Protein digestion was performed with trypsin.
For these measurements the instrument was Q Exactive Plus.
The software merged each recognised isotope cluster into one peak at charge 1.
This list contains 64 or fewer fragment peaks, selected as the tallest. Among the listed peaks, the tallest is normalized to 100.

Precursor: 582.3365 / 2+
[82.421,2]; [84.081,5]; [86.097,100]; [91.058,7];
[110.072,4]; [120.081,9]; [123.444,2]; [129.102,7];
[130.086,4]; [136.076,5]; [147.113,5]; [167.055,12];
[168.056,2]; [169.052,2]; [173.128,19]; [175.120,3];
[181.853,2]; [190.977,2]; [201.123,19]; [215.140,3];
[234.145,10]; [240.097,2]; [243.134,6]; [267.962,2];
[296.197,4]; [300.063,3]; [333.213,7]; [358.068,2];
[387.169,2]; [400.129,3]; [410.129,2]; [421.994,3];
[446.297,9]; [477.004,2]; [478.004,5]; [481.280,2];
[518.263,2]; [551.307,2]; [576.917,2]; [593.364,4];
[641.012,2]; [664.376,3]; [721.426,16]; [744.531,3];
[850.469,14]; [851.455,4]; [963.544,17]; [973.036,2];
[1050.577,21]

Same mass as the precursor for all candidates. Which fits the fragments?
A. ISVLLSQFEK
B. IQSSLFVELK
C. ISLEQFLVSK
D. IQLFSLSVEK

Answer: C

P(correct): 99%
Peak identities: y1 (147.113), y2 (234.145), y3 (333.213), y4 (446.297), y5 (593.364), y6 (721.426), y7 (850.469), y8 (963.544), y9 (1050.577), b2 (201.123), y1-H2O (129.102), y1-NH3 (130.086), b3-H2O (296.197), a2 (173.128), internal LE-CO (215.140), internal LE (243.134), internal LEQF (518.263), K-NH3 immonium (84.081), L/I immonium (86.097), F immonium (120.081)